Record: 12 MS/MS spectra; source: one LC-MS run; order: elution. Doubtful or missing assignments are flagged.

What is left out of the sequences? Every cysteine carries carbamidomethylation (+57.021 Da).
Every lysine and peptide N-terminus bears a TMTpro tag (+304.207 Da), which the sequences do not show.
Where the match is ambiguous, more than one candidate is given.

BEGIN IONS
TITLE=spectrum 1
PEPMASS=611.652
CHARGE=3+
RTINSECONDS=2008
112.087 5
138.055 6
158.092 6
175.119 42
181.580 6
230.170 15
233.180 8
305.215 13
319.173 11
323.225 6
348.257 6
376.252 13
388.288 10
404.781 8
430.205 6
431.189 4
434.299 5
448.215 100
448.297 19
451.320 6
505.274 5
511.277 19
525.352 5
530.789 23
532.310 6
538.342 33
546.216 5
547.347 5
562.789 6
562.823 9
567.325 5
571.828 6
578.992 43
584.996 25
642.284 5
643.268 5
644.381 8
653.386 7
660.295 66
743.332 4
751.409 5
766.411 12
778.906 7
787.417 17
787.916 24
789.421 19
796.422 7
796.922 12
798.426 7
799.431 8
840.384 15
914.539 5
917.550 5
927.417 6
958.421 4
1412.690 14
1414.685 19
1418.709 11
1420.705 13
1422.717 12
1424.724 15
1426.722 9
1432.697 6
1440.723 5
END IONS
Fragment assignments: [(175.119, "y1"), (448.215, "y4"), (660.295, "y6"), (376.252, "b1"), (404.781, "b2²⁺"), (448.297, "b3²⁺"), (158.092, "y1-NH3"), (430.205, "y4-H2O"), (431.189, "y4-NH3"), (546.216, "y5-NH3"), (642.284, "y6-H2O"), (643.268, "y6-NH3"), (743.332, "y7-H3PO4"), (840.384, "y8-H3PO4"), (927.417, "y9-H3PO4"), (538.342, "b5-H3PO4²⁺"), (644.381, "b7-H3PO4²⁺"), (348.257, "a1"), (578.992, "parent-H3PO4³⁺"), (112.087, "immonium R-NH3"), (305.215, "tag ion")]
Candidate sequences:
1) AKSPT[Phospho]PDGSER - very high
Mods: phosphorylation on T5
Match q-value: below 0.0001
Observed mass: 1831.934 Da

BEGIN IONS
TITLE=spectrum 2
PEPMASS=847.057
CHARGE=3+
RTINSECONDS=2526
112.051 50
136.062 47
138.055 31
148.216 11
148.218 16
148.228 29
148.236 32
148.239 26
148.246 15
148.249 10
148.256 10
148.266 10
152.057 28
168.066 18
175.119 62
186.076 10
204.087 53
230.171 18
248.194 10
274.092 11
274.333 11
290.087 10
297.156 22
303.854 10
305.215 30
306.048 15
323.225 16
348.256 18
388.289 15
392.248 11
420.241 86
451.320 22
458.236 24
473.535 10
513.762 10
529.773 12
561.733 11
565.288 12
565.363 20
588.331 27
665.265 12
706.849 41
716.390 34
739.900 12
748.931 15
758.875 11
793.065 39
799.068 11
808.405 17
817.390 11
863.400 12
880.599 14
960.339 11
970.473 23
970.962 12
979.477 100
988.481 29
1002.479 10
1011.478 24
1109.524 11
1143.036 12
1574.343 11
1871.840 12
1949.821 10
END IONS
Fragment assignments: [(175.119, "y1"), (458.236, "y4"), (529.773, "y10²⁺"), (565.288, "y11²⁺"), (706.849, "y14²⁺"), (420.241, "b1"), (588.331, "b3"), (716.390, "b4"), (863.400, "y17-H3PO4²⁺"), (1011.478, "y20-H3PO4²⁺"), (392.248, "a1"), (297.156, "internal PAQ"), (305.215, "tag ion")]
Candidate sequences:
1) DPAQPM[Oxidation]S[Phospho]PGEATQSGARPADR - high
Mods: oxidation on M6 and phosphorylation on S7
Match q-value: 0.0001
Observed mass: 2538.149 Da

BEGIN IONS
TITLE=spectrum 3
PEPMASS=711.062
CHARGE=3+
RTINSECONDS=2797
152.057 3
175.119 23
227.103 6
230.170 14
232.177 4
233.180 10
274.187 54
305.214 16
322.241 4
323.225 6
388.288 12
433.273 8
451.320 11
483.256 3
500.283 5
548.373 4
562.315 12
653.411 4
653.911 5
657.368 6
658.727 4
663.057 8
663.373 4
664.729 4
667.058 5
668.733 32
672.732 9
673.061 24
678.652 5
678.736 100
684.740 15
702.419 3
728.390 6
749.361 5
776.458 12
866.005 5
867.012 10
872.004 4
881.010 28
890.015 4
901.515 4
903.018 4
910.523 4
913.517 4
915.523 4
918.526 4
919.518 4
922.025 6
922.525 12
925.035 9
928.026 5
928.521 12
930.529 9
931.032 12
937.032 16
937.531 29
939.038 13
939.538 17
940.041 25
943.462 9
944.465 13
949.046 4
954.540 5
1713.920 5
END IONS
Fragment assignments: [(451.320, "y1"), (776.458, "y4"), (653.411, "y6²⁺"), (433.273, "b1"), (562.315, "b2"), (728.390, "b4-H3PO4"), (305.214, "tag ion"), (653.911, "y6²⁺ iso1")]
Candidate sequences:
1) QEPS[Phospho]PKPNNK - high
Mods: phosphorylation on S4
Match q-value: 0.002
Observed mass: 2130.164 Da

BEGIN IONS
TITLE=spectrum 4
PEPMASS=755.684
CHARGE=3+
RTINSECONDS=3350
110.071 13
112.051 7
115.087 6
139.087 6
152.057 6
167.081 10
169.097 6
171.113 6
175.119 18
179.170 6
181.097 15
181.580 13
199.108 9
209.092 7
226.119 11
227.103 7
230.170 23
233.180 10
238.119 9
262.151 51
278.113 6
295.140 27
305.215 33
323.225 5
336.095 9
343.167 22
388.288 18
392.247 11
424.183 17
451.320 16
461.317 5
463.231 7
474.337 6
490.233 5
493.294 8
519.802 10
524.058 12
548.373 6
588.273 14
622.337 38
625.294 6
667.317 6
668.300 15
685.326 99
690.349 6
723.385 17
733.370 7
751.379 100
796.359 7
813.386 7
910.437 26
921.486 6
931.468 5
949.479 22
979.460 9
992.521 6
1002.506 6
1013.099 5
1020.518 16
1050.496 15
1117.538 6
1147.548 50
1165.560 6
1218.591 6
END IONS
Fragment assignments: [(175.119, "y1"), (262.151, "y2"), (588.273, "y5"), (685.326, "y6"), (343.167, "y6²⁺"), (813.386, "y7"), (910.437, "y8"), (392.247, "b1"), (493.294, "b2"), (622.337, "b3"), (751.379, "b4"), (949.479, "b6"), (1020.518, "b7"), (667.317, "y6-H2O"), (668.300, "y6-NH3"), (796.359, "y7-NH3"), (979.460, "y9-H3PO4"), (490.233, "y9-H3PO4²⁺"), (1050.496, "y10-H3PO4"), (1147.548, "y11-H3PO4"), (1218.591, "y12-H3PO4"), (733.370, "b4-H2O"), (931.468, "b6-H2O"), (1002.506, "b7-H2O"), (723.385, "a4"), (921.486, "a6"), (992.521, "a7"), (169.097, "internal AP"), (171.113, "internal PT-CO"), (181.097, "internal PT-H2O"), (199.108, "internal PT"), (209.092, "internal EP-H2O"), (226.119, "internal PQ"), (227.103, "internal EP"), (336.095, "internal PAS[Phospho]"), (424.183, "internal PPND"), (305.215, "tag ion")]
Candidate sequences:
1) STEEPTAPAS[Phospho]PQPPNDSR - very high
Mods: phosphorylation on S10
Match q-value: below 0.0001
Observed mass: 2264.030 Da

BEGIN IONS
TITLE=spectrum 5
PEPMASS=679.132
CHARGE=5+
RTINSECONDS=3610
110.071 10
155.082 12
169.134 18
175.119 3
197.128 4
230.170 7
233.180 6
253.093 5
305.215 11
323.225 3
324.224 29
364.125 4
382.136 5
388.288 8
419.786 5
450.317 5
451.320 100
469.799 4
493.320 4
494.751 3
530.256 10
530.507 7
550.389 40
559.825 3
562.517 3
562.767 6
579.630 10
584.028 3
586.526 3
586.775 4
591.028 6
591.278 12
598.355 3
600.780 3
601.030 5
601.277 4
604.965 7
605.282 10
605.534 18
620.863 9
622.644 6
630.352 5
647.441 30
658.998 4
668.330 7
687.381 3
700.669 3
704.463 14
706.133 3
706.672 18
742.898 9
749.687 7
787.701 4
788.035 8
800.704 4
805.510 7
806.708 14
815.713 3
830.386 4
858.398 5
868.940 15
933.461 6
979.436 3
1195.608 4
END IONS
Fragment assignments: [(451.320, "y1"), (550.389, "y2"), (647.441, "y3"), (324.224, "y3²⁺"), (704.463, "y4"), (805.510, "y5"), (419.786, "b2²⁺"), (493.320, "b3²⁺"), (620.863, "b6-H3PO4²⁺"), (742.898, "b8-H3PO4²⁺"), (868.940, "b10-H3PO4²⁺"), (933.461, "b11-H3PO4²⁺"), (155.082, "internal GP"), (169.134, "internal PV-CO"), (197.128, "internal PV"), (253.093, "internal HD"), (364.125, "internal DEH-H2O"), (382.136, "internal DEH"), (110.071, "immonium H"), (305.215, "tag ion")]
Candidate sequences:
1) TKFAS[Phospho]DDEHDEHDENGATGPVK - high
Mods: phosphorylation on S5
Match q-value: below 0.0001
Observed mass: 3390.624 Da

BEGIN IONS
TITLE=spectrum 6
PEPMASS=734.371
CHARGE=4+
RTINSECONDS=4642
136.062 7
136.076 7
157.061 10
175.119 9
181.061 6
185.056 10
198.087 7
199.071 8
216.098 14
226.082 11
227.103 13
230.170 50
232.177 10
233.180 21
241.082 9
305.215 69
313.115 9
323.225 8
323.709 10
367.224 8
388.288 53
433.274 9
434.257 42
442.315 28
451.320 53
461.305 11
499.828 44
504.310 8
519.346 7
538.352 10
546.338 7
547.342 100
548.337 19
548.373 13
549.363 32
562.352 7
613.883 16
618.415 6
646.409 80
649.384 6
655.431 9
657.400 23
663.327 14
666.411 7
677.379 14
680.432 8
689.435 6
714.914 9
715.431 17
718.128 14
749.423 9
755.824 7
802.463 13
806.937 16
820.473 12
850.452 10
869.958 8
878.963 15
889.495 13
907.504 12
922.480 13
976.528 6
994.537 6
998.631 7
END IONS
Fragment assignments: [(451.320, "y1"), (666.411, "y3"), (434.257, "b1"), (547.342, "b2"), (646.409, "b3"), (548.337, "y2-NH3"), (649.384, "y3-NH3"), (715.431, "b4-H3PO4"), (519.346, "a2"), (618.415, "a3"), (136.076, "immonium Y"), (305.215, "tag ion")]
Candidate sequences:
1) EIVS[Phospho]GWLEMLMVY[Phospho]PRTNK - high
Mods: phosphorylation on S4 and phosphorylation on Y13
Observed mass: 2933.455 Da

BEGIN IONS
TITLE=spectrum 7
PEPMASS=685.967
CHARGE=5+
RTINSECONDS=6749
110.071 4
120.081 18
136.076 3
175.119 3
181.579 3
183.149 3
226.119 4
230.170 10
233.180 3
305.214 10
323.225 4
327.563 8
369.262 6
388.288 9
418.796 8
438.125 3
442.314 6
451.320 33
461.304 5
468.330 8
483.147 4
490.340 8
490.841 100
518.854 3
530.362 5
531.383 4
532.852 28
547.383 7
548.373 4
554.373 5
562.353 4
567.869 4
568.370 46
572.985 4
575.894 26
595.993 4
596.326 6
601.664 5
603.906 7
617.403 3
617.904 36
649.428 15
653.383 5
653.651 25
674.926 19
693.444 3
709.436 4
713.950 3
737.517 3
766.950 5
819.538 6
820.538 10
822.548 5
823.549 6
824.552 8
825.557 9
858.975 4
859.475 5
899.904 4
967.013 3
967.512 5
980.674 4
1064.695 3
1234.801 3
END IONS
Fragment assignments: [(451.320, "y1"), (442.314, "y2²⁺"), (980.674, "y3"), (490.841, "y3²⁺"), (327.563, "y3³⁺"), (547.383, "y4²⁺"), (575.894, "y5²⁺"), (649.428, "y6²⁺"), (713.950, "y7²⁺"), (518.854, "y17⁵⁺"), (737.517, "b1"), (369.262, "b1²⁺"), (418.796, "b2²⁺"), (468.330, "b3²⁺"), (1064.695, "b4"), (532.852, "b4²⁺"), (568.370, "b5²⁺"), (1234.801, "b6"), (617.904, "b6²⁺"), (674.926, "b7²⁺"), (709.436, "b8-H3PO4²⁺"), (766.950, "b9-H3PO4²⁺"), (530.362, "internal PK"), (120.081, "immonium F"), (305.214, "tag ion")]
Candidate sequences:
1) KVVEAVNS[Phospho]DSDS[Phospho]EFGIPKK - low
2) KVVEAVNS[Phospho]DS[Phospho]DSEFGIPKK - very low
Observed mass: 3424.799 Da

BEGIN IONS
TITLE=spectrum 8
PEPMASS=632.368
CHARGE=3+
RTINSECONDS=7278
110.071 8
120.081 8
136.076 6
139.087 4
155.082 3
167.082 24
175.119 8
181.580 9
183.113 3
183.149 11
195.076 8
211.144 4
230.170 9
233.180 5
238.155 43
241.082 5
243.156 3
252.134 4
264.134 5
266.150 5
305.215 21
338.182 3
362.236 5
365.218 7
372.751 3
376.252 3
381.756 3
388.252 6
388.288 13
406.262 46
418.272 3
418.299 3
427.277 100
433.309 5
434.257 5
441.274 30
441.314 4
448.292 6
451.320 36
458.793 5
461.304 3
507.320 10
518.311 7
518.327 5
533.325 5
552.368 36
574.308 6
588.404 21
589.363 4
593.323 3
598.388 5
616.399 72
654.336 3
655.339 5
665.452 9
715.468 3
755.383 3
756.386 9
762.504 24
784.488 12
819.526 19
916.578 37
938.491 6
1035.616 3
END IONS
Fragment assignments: [(451.320, "y1"), (552.368, "y2"), (665.452, "y3"), (762.504, "y4"), (381.756, "y4²⁺"), (819.526, "y5"), (916.578, "y6"), (458.793, "y6²⁺"), (507.320, "y7²⁺"), (406.262, "b1"), (616.399, "b3"), (715.468, "b4"), (433.309, "y1-H2O"), (372.751, "y4-H2O²⁺"), (598.388, "b3-H2O"), (784.488, "b5-H3PO4"), (1035.616, "b8-H3PO4"), (588.404, "a3"), (155.082, "internal PG"), (183.149, "internal PL-CO"), (211.144, "internal PL"), (252.134, "internal PPG"), (365.218, "internal PGPL"), (305.215, "tag ion")]
Candidate sequences:
1) TPLVS[Phospho]PPGPLTK - very high
Mods: phosphorylation on S5
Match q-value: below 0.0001
Observed mass: 1894.082 Da

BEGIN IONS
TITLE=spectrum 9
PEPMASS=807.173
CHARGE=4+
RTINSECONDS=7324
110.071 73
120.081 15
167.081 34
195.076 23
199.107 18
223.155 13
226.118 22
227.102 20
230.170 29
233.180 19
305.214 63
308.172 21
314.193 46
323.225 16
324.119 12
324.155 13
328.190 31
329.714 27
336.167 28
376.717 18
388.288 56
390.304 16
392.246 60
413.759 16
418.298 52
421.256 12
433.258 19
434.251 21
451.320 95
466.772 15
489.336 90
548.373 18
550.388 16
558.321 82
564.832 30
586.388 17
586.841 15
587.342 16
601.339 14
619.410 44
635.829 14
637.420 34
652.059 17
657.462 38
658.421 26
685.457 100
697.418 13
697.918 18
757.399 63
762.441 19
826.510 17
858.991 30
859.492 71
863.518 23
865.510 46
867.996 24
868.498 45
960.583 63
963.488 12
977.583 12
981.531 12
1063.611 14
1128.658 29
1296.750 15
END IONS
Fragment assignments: [(451.320, "y1"), (619.410, "y3"), (960.583, "y6"), (392.246, "b1"), (963.488, "b6"), (697.418, "y10-H3PO4²⁺"), (858.991, "y13-H3PO4²⁺"), (558.321, "b3-H3PO4"), (865.510, "b6-H3PO4"), (1063.611, "b8-H3PO4"), (324.155, "internal PPE"), (336.167, "internal PTH"), (110.071, "immonium H"), (120.081, "immonium F"), (305.214, "tag ion"), (697.918, "y10-H3PO4²⁺ iso1")]
Candidate sequences:
1) SPS[Phospho]PPLPTHIPPEPPRT[Phospho]PPFPAK - very high
Mods: phosphorylation on S3 and phosphorylation on T17
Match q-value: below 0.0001
Observed mass: 3224.663 Da

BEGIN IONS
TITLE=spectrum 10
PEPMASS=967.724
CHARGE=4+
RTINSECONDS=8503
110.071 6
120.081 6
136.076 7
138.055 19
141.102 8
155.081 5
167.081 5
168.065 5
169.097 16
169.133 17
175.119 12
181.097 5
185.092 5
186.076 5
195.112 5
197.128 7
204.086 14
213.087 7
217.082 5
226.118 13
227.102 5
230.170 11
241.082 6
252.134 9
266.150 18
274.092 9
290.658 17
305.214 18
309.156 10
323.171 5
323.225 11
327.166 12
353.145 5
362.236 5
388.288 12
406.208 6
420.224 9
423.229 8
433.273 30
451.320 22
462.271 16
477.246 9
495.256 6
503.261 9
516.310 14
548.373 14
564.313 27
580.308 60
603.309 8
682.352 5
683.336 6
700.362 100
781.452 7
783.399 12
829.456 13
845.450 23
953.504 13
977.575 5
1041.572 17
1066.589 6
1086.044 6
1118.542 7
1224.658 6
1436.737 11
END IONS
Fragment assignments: [(175.119, "y1"), (603.309, "y5"), (700.362, "y6"), (362.236, "b1"), (433.273, "b2"), (580.308, "b3"), (845.450, "b6"), (1041.572, "b8"), (682.352, "y6-H2O"), (683.336, "y6-NH3"), (783.399, "y7-H3PO4"), (953.504, "y9-H3PO4"), (1066.589, "y10-H3PO4"), (1224.658, "y12-H3PO4"), (1436.737, "y14-H3PO4"), (516.310, "b3-CH4SO"), (781.452, "b6-CH4SO"), (977.575, "b8-CH4SO"), (226.118, "internal PAG"), (252.134, "internal PPG"), (266.150, "internal PPA"), (323.171, "internal APPG"), (327.166, "internal PAGT"), (420.224, "internal PAPPG"), (462.271, "internal PPAPV"), (495.256, "internal PAGTPA"), (305.214, "tag ion")]
Candidate sequences:
1) GAM[Oxidation]PPAPVPAGTPAPPGPATMM[Oxidation]PDGTLGLT[Phospho]PPTTER - low
2) GAM[Oxidation]PPAPVPAGTPAPPGPATM[Oxidation]MPDGTLGLT[Phospho]PPTTER - low
Observed mass: 3866.867 Da

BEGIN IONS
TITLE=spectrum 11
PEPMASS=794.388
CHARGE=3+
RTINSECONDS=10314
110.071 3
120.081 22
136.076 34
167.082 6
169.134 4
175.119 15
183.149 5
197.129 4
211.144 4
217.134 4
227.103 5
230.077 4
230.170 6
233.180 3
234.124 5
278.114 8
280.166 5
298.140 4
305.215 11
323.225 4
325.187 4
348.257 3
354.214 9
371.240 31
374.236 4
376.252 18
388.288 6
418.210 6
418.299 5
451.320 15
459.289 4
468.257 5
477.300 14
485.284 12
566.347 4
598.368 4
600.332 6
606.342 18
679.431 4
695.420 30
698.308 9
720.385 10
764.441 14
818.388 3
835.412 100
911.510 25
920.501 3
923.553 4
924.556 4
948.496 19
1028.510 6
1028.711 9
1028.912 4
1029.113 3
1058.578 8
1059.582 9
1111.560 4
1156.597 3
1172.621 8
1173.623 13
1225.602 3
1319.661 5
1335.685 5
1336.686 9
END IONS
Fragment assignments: [(175.119, "y1"), (371.240, "y3"), (485.284, "y4"), (598.368, "y5"), (695.420, "y6"), (376.252, "b1"), (477.300, "b2"), (606.342, "b3"), (720.385, "b4"), (835.412, "b5"), (948.496, "b6"), (1111.560, "b7"), (1225.602, "b8"), (354.214, "y3-NH3"), (468.257, "y4-NH3"), (764.441, "y7-H3PO4"), (911.510, "y8-H3PO4"), (1058.578, "y9-H3PO4"), (1172.621, "y10-H3PO4"), (1335.685, "y11-H3PO4"), (459.289, "b2-H2O"), (818.388, "b5-NH3"), (348.257, "a1"), (920.501, "a6"), (169.134, "internal PV-CO"), (183.149, "internal PL-CO"), (197.129, "internal PV"), (211.144, "internal PL"), (230.077, "internal ND"), (278.114, "internal YN"), (325.187, "internal PLN"), (120.081, "immonium F"), (136.076, "immonium Y"), (305.215, "tag ion"), (1059.582, "y9-H3PO4 iso1")]
Candidate sequences:
1) ATENDIYNFFS[Phospho]PLNPVR - very high
Mods: phosphorylation on S11
Observed mass: 2380.142 Da

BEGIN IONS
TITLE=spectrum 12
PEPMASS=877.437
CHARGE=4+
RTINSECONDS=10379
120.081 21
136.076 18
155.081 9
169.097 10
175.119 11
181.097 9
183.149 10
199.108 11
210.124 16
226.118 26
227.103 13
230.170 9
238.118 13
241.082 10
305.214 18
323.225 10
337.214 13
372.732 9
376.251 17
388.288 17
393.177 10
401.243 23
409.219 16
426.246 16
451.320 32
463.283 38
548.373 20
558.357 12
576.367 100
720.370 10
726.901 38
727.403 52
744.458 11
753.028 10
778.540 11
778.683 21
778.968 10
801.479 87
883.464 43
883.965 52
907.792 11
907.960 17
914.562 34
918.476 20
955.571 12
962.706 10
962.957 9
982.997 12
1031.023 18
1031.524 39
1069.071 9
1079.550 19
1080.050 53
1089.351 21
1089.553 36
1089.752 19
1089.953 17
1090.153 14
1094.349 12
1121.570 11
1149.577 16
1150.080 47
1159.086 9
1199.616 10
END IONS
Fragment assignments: [(175.119, "y1"), (426.246, "y4"), (955.571, "y9"), (726.901, "y13²⁺"), (883.464, "y16²⁺"), (376.251, "b1"), (463.283, "b2"), (576.367, "b3"), (744.458, "b5"), (801.479, "b6"), (914.562, "b7"), (409.219, "y4-NH3"), (1031.023, "y19-H3PO4²⁺"), (1079.550, "y20-H3PO4²⁺"), (558.357, "b3-H2O"), (548.373, "a3"), (226.118, "internal PAG"), (120.081, "immonium F"), (305.214, "tag ion"), (727.403, "y13²⁺ iso1"), (883.965, "y16²⁺ iso1"), (1031.524, "y19-H3PO4²⁺ iso1")]
Candidate sequences:
1) ASLPAGLVGT[Phospho]PPES[Phospho]PSEPREDVLGFLPGPR - high
Mods: phosphorylation on T10 and phosphorylation on S14
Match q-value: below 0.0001
Observed mass: 3505.719 Da

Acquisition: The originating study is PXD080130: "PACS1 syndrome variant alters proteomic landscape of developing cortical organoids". Sample from Homo sapiens. Conditions of this sample: material: cortical organoids. The digesting enzyme was trypsin. Spectra from Orbitrap Fusion Lumos, fragmentation method HCD.